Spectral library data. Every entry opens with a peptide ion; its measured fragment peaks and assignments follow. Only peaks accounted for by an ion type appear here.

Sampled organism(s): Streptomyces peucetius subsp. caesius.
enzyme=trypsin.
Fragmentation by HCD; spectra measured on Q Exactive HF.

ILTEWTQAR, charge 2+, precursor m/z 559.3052
84.045 4 imm. E-H2O
86.097 100 imm. L/I
101.072 6 imm. Q
102.056 4 imm. E
112.087 2 imm. R-NH3
158.093 4 y1-NH3
159.092 7 imm. W
175.119 16 y1
187.144 2 LT-CO internal
199.181 54 a2
203.103 8 TE-CO internal
213.087 3 TE-H2O internal
215.139 4 LT internal
227.176 23 b2
231.098 7 TE internal
246.156 6 y2
310.211 3 b3-H2O
328.220 3 b3
374.214 5 y3
475.263 15 y4
661.340 32 y5
790.385 18 y6
891.432 43 y7
1004.519 6 y8
Estimated confidence: 99%